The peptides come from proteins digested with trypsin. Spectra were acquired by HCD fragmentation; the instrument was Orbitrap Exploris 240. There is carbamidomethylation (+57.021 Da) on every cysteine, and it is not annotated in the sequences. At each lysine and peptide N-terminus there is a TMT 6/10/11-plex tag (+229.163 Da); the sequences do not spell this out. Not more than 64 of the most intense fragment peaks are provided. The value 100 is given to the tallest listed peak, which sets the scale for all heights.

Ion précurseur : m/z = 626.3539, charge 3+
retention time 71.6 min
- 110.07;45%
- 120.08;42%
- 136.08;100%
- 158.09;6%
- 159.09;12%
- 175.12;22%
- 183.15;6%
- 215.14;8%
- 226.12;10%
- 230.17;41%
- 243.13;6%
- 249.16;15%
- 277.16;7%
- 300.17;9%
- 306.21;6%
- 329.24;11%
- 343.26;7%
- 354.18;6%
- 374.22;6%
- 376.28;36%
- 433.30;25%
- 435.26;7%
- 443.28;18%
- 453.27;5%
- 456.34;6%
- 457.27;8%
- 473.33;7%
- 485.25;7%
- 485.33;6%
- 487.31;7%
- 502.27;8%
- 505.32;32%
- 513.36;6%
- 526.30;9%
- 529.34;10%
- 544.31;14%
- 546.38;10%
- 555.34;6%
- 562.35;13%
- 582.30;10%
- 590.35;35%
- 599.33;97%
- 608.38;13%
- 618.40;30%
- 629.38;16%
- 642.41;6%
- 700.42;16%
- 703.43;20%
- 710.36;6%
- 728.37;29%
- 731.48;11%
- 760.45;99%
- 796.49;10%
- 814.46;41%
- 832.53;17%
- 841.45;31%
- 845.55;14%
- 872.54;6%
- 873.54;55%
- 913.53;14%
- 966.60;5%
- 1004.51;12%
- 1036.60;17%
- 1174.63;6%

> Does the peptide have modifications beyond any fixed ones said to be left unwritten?
No modifications to list.

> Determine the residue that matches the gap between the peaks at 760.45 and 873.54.
For a gap of 113.09, the match is leucine or isoleucine (L/I), with residue mass 113.08.

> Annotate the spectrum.
120.08 (imm F) | 136.08 (imm Y) | 158.09 (y1-17) | 175.12 (y1) | 215.14 (int LE-28) | 226.12 (int PQ) | 230.17 (whole tag) | 243.13 (int LE) | 249.16 (int LY-28) | 277.16 (int LY) | 300.17 (y5^2+) | 329.24 (b1) | 354.18 (int PQQ) | 374.22 (y3) | 443.28 (b2) | 485.25 (y4-17) | 502.27 (y4) | 562.35 (a3) | 582.30 (y5-17) | 590.35 (b3) | 599.33 (y5) | 703.43 (b4) | 710.36 (y6-18) | 728.37 (y6) | 760.45 (b5) | 841.45 (y7) | 845.55 (a6) | 873.54 (b6) | 1004.51 (y8) | 1036.60 (b7) | 1174.63 (y10)

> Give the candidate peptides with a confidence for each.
{"VNFLGLYLEPQQAR": "high"}

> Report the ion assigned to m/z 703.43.
m/z 703.43 is labelled b4, which refers to the first 4 residues (VNFL), charge 1+.

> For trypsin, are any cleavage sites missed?
Zero missed sites.

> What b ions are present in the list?
b1, b2, b3, b4, b5, b6 and b7.